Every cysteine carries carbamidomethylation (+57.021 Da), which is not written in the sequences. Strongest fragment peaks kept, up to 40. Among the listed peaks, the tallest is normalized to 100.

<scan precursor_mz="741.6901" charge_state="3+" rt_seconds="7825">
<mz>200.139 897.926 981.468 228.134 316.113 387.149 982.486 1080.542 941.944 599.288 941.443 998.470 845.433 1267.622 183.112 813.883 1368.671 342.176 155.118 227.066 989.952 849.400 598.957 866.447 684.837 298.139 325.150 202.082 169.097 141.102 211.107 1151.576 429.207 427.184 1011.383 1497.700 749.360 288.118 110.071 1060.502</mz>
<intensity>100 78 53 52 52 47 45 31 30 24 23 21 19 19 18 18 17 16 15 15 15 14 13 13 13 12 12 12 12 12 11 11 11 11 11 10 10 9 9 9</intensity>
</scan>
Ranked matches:
1. NLNSPAEETGEVHEEELVAR 99%
Modifications: none | Molecular formula: C92H147N27O37 | Mass error: +1.5 ppm | Share of listed intensity explained: 66% | Cleavages seen: 10 of 19 | Source protein: Neurotensin/neuromedin N (NTS, P30990) | Observed mass: 2222.048 Da | Stretches of unproven order: N1-L2, G10-V12, E14-R20
Matched peaks: 200.14: a2, 897.93: y16²⁺, 228.13: b2, 982.49: y8, 941.94: y17²⁺ iso1, 941.44: y17²⁺, 998.47: y18²⁺, 845.43: y7, 1267.62: y11, 813.88: y14²⁺, 1368.67: y12, 342.18: b3, 989.95: y18-NH3²⁺, 849.40: y15²⁺, 684.84: y12²⁺, 298.14: int(PAE), 325.15: b3-NH3, 202.08: int(NS), 169.10: int(PA), 141.10: int(PA-CO), 211.11: b2-NH3, 429.21: b4, 427.18: int(PAEE), 1497.70: y13, 749.36: y13²⁺, 288.12: int(ETG), 110.07: imm(H)

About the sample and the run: Origin (species): Homo sapiens. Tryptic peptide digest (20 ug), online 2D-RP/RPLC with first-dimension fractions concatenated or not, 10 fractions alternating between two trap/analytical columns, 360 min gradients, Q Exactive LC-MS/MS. Sample details: fraction: 03. The method of fragmentation was HCD.